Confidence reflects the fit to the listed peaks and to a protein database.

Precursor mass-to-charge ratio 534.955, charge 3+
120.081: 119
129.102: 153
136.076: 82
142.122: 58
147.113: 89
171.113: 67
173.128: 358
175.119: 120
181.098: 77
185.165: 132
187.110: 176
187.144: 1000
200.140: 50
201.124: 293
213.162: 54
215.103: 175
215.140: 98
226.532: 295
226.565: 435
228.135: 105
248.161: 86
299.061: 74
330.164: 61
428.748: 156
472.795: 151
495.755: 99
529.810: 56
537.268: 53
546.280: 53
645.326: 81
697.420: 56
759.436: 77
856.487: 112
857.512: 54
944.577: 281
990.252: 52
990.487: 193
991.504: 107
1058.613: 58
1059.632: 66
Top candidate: TVLPTTPFDNKVDR
Certainty: probable, 90%
Elemental formula: C71H115N19O23
Theoretical neutral mass: 1601.8413 Da
Intensity explained: 23%
Bond coverage: 5 of 13
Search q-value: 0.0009
Marked peaks: 120.08 immonium F, 173.13 a2, 175.12 y1, 201.12 b2, 495.76 y8++, 537.27 y9-H2O++, 546.28 y9++, 645.33 y11++, 990.49 y8

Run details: The origin of the sample is Fomitopsis pinicola. The protein sample was treated with trypsin for digestion. The peptides were measured on Orbitrap Exploris 480.